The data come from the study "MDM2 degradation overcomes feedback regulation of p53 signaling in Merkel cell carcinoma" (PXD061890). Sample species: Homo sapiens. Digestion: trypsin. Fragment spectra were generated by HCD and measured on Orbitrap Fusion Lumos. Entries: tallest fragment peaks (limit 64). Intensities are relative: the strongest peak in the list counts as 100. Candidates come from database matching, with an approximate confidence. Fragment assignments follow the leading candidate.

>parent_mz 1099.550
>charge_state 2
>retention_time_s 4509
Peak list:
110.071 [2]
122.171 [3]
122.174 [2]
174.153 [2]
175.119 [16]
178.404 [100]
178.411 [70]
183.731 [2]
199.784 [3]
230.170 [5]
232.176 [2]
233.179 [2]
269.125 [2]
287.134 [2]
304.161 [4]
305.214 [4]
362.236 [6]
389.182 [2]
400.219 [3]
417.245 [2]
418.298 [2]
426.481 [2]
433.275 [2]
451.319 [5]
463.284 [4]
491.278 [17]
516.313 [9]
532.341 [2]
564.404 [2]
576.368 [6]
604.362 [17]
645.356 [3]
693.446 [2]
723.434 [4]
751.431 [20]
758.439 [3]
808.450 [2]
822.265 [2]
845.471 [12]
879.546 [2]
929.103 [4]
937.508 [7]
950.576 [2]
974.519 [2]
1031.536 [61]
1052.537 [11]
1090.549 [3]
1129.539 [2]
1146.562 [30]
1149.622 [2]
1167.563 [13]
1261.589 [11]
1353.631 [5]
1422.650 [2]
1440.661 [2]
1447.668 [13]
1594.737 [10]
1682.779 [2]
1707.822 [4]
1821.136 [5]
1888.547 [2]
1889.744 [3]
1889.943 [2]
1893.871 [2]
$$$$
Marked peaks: 1031.536 (y9), 1146.562 (y10), 751.431 (b4), 604.362 (b3), 491.278 (b2), 175.119 (y1), 1167.563 (b7), 1447.668 (y12), 845.471 (y7), 1261.589 (y11), 1052.537 (b6), 1594.737 (y13), 516.313 (y4), 937.508 (b5), 576.368 (a3), 362.236 (b1), 1353.631 (b9), 304.161 (y2), 1707.822 (y14), 463.284 (a2), 723.434 (a4), 305.214 (intact tag), 758.439 (y6), 645.356 (y5), 1090.549 (p-H2O++), 400.219 (y3-NH3), 1440.661 (b10), 1682.779 (b12), 1422.650 (b10-H2O), 1129.539 (y10-NH3), 287.134 (y2-NH3), 417.245 (y3), 974.519 (y8)
Matches:
1) (+304.21)-GELFWDDGESLEVLER 99%
Modifications: a TMTpro tag on the N-terminus; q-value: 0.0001; From protein: Lysosomal alpha-glucosidase (GAA, P10253); Taxon: Homo sapiens; Measured neutral mass: 2197.085 Da; Stretches of unproven order: none
Probably mixed in: (+304.21)-GAVFEGLGNVASVELK(+304.21), 2+, precursor 1099.64. Ions: 433.275 (b2), 451.319 (y1), 532.341 (b3), 564.404 (y2), 693.446 (y3), 808.450 (b5), 879.546 (y5), 1149.622 (b9)